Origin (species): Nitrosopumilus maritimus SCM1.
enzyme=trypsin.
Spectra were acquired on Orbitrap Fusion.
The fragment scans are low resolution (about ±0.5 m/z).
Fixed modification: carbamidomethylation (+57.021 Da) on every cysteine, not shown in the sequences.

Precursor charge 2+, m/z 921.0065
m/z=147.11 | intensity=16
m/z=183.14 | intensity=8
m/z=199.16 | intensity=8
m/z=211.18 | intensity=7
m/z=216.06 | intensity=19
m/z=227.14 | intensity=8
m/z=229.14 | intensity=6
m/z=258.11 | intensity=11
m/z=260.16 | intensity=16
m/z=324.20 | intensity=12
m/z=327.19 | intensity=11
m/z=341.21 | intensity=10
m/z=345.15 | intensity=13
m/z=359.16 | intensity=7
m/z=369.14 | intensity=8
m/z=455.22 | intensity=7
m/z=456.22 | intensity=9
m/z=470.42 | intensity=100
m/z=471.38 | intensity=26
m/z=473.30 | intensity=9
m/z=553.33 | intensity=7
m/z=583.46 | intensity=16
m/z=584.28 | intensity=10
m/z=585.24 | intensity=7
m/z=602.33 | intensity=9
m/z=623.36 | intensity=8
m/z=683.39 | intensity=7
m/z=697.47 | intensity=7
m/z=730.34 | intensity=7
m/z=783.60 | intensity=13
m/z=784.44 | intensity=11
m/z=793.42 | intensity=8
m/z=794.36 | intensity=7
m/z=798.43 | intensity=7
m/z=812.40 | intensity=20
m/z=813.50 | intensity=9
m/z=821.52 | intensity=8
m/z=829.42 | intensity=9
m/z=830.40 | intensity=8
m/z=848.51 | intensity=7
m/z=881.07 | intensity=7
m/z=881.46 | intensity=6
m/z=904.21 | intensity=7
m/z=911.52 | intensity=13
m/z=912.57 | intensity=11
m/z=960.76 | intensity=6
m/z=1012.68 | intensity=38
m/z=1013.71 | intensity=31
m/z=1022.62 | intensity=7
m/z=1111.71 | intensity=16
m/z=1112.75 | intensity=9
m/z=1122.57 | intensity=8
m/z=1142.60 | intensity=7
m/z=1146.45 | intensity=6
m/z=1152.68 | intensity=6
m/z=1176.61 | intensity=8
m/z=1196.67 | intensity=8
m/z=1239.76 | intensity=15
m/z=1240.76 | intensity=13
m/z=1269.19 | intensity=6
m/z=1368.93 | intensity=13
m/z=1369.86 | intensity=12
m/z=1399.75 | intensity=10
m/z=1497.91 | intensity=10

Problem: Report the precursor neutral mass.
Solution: By the relation M = (m/z − 1.00728) × 2, M is 1839.998 Da.

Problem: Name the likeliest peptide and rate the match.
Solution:
- NTEQEQVTQSLLPILK (99%)

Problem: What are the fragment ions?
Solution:
y_1 147.11
y_2 260.16
y_4 470.42
y_5 583.46
y_7 783.60
y_8 911.52
y_9 1012.68
y_10 1111.71
y_11 1239.76
y_12 1368.93
b_2 216.06
b_3 345.15
b_4 473.30
b_5 602.33
b_6 730.34
b_7 829.42
b_2-NH3 199.16
b_3-H2O 327.19
b_4-H2O 455.22
b_4-NH3 456.22
b_7-NH3 812.40
y_4 13C 471.38
y_9 13C 1013.71
y_10 13C 1112.75
y_11 13C 1240.76
y_12 13C 1369.86

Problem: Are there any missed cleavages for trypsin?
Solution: No, none.

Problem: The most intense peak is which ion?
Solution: Ion y_4 is the peak at m/z 470.42: the last 4 residues (PILK), charge 1+.